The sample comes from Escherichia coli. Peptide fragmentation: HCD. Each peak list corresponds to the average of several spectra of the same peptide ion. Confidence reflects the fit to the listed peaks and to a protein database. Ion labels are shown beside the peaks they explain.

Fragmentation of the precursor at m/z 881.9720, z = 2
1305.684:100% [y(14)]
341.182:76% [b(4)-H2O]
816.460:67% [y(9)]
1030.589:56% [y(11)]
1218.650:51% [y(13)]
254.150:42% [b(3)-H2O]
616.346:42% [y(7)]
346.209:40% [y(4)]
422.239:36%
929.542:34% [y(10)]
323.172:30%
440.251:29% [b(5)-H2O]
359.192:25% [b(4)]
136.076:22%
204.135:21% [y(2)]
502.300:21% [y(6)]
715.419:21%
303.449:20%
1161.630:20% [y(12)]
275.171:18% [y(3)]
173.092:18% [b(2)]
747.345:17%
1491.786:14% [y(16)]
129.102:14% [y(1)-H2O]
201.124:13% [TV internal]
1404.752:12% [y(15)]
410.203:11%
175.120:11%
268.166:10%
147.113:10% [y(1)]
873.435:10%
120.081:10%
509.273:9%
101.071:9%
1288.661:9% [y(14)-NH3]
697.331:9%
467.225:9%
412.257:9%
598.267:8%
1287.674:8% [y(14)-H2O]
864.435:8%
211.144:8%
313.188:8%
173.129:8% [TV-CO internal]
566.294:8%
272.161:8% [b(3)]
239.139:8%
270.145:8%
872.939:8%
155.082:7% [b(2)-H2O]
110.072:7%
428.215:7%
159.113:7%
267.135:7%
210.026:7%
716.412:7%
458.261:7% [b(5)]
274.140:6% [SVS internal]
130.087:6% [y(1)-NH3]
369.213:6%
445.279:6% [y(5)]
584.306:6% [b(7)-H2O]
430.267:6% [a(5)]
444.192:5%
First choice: ATVSVSGMTITVNGVAAGK, near certain
Molecular formula: C74H131N21O26S | Theoretical neutral mass: 1761.9295 Da | Intensity explained: 69%